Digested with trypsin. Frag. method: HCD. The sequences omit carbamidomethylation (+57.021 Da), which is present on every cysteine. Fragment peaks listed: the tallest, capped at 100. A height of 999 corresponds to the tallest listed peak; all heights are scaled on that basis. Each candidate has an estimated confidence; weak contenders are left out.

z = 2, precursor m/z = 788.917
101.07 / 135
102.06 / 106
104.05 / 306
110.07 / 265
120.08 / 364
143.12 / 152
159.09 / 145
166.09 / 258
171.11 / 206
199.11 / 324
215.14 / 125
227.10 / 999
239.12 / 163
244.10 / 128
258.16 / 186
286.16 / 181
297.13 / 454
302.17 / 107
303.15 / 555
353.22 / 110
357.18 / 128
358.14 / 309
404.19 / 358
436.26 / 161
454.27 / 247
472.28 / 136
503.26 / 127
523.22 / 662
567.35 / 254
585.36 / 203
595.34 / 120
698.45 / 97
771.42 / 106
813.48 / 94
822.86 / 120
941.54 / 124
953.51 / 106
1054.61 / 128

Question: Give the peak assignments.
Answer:
ion	m/z
Q immonium	101.07
E immonium	102.06
M immonium	104.05
F immonium	120.08
a2+	143.12
y1+	166.09
b2+	171.11
internal PE-CO	199.11
internal IT	215.14
internal PE	227.10
internal DQ	244.10
y2+	297.13
internal ITS	302.17
internal LDQ	357.18
internal PEM	358.14
b5-H2O+	454.27
b5+	472.28
y4+	523.22
b6-H2O+	567.35
b6+	585.36
b7+	698.45
b8+	813.48
b9+	941.54
b10+	1054.61

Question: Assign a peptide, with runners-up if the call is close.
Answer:
1) AVITSLLDQIPEMF, 99%